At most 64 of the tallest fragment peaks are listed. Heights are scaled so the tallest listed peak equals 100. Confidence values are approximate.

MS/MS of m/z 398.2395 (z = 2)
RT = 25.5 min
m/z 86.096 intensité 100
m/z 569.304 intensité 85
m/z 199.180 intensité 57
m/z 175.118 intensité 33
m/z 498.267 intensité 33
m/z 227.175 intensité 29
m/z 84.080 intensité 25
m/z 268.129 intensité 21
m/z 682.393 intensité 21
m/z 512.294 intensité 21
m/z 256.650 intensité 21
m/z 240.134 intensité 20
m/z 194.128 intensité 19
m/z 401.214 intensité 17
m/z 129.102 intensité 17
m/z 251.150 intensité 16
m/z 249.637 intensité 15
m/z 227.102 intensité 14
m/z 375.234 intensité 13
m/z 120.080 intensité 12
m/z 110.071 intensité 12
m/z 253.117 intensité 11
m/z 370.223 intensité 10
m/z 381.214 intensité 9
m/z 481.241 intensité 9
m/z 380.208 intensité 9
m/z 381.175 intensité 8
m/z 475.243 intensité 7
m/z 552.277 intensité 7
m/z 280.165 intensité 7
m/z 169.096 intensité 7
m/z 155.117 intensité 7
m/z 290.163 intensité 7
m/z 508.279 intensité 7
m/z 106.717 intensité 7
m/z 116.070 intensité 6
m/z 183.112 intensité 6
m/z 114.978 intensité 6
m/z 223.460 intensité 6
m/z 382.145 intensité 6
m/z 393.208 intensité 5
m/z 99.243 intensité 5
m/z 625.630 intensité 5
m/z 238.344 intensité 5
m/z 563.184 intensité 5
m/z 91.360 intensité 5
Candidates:
1. LLAVHDK, probable
Formula: C36H62N10O10
Theoretical neutral mass: 794.4650 Da
Mass error: -0.7 ppm
Matched intensity: 53%
Bond coverage: 3 of 6
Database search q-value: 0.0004
Observed mass: 794.464 Da
Assigned peaks: 86.096 -> imm(L/I), 569.304 -> y5, 199.180 -> a2, 498.267 -> y4, 227.175 -> b2, 84.080 -> imm(K-NH3), 682.393 -> y6, 129.102 -> y1-H2O, 249.637 -> y4²⁺, 110.071 -> imm(H), 481.241 -> y4-NH3, 552.277 -> y5-NH3

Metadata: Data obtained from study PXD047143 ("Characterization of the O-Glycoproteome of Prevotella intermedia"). Taxon: Prevotella intermedia ATCC 25611 = DSM 20706. Experimental condition: strain: ATCC 25611. The digest was prepared with trypsin. The data come from Orbitrap Fusion Lumos.